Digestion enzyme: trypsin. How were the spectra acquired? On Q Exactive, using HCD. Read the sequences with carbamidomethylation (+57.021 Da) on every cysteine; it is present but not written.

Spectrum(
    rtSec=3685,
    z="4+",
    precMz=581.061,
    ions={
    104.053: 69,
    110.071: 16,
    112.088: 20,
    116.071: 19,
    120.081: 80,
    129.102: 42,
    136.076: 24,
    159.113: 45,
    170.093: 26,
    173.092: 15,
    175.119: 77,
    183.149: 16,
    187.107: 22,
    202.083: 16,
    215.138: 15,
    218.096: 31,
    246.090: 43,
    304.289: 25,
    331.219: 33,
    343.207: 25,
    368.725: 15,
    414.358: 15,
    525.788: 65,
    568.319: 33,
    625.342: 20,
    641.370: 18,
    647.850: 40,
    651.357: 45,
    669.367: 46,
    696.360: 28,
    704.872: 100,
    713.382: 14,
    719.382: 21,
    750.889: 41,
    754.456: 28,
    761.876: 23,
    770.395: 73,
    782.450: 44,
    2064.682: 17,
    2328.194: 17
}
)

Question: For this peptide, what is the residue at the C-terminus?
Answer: That is arginine (R).

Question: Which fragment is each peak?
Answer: y(1) +R 175.119, y(2) +R 331.219, y(8)²⁺ 525.788, y(10)²⁺ +MI 647.850, y(11)²⁺ +N 704.872, y(12)²⁺ +M 770.395, b(2) +SV 187.107, b(3) +R 343.207, b(5) +PQ 568.319, b(6) +T 669.367, b(7) +L 782.450, y(5)-NH3 719.382, y(11)-NH3²⁺ 696.360, y(12)-NH3²⁺ 761.876, b(6)-H2O 651.357, a(2) 159.113, a(6) 641.370, a(7) 754.456, SN internal 202.083, TL internal 215.138, MN-CO internal 218.096, MN internal 246.090, immonium M 104.053, immonium R-NH3 112.088, immonium Y 136.076

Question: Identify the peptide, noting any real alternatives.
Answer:
1. SVRPQTLMNMISNLLYERR 99%